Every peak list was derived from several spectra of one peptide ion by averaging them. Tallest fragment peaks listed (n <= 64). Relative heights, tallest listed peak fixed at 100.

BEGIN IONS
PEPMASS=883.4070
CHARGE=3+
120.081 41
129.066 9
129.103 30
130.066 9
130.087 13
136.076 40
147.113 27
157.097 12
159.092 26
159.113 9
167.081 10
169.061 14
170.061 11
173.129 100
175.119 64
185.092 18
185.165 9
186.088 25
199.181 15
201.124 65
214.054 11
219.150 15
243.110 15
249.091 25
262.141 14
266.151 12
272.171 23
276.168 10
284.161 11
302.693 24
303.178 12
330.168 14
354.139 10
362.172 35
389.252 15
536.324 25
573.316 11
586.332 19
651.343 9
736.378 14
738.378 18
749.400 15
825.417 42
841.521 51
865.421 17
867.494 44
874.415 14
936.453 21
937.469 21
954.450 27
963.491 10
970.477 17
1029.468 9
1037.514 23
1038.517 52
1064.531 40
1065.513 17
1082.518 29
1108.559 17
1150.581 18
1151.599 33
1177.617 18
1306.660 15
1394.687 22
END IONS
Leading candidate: TVEPSVTQTLM[Oxidation]N[Deamidated]TM[Oxidation]QESSDFLTR, high
Molecular formula: C109H178N28O44S2 | Explained intensity: 43% | Cleavages seen: 11 of 22 | Order not shown by the fragments: T1-V2, P4-M14
Fragment ions: a2 (173.13) | b2 (201.12) | y1 (175.12) | y7 (825.42) | immonium F (120.08) | internal TLM[Oxidation] (362.17) | y9 (1082.52) | y8 (954.45) | internal TM[Oxidation] (249.09) | y4 (536.32) | y8-H2O (936.45) | y8-H2O iso1 (937.47) | y6 (738.38) | internal PS (185.09) | y3 (389.25) | b3 (330.17) | internal PSV-H2O (266.15) | internal PS-CO (157.10) | internal PSV (284.16) | internal PS-H2O (167.08) | y2 (276.17) | y5 (651.34)

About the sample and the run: The sample was obtained from Escherichia coli. Acquired with HCD fragmentation.